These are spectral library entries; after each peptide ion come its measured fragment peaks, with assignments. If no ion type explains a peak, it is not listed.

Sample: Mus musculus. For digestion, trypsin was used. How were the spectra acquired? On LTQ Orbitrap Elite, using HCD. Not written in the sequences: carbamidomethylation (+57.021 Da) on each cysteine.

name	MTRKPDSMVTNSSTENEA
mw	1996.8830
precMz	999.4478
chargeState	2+
# m/z (Th)	Relative	Ion
201.087	0.359	y(2)-H2O
333.142	0.248	y(3)
389.196	0.455	b(3)
517.291	0.726	b(4)
729.368	0.874	b(6)
760.357	0.402	b(14)-NH3²⁺
824.386	0.252	b(15)-H2O²⁺
833.385	0.349	b(15)²⁺
833.882	0.430	b(15)²⁺+i
890.412	0.432	b(16)²⁺
947.442	0.527	b(8)
954.934	0.281	b(17)²⁺
990.450	0.305	precursor-H2O²⁺
990.958	0.517	precursor-H2O²⁺+i
1018.512	1.000	a(9)
1046.509	0.729	b(9)
1147.562	0.441	b(10)
1261.604	0.519	b(11)
1330.607	0.248	b(12)-H2O
1665.741	0.290	b(15)
1666.755	0.380	b(15)+i
Estimated confidence: 99%